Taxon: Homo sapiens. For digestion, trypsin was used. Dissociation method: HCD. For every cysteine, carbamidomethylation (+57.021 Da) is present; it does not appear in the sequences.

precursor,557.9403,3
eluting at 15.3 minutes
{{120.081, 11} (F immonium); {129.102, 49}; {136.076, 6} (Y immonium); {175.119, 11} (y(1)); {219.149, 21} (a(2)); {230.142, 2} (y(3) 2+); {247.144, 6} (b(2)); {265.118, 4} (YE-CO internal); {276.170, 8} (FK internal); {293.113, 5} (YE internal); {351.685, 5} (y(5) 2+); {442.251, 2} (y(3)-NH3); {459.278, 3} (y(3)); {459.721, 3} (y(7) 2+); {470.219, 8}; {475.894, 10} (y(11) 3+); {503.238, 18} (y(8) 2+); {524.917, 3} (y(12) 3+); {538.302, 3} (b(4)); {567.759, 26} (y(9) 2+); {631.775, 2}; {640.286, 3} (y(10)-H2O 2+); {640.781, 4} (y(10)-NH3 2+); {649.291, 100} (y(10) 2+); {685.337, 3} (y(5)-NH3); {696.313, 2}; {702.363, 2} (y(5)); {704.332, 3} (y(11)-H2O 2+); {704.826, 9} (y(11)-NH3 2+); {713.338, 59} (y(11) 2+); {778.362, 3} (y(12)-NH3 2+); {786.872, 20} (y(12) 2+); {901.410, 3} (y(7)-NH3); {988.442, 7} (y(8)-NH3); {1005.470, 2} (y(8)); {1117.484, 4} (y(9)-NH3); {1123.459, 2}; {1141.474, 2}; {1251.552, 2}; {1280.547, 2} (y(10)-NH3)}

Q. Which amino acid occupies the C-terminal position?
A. Arginine (R).

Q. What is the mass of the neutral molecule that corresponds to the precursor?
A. 1670.799 Da, from (m/z − 1.00728) × 3.

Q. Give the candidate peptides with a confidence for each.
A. VFKYESSENEQRR
Probability correct: 0.99
Competing matches: none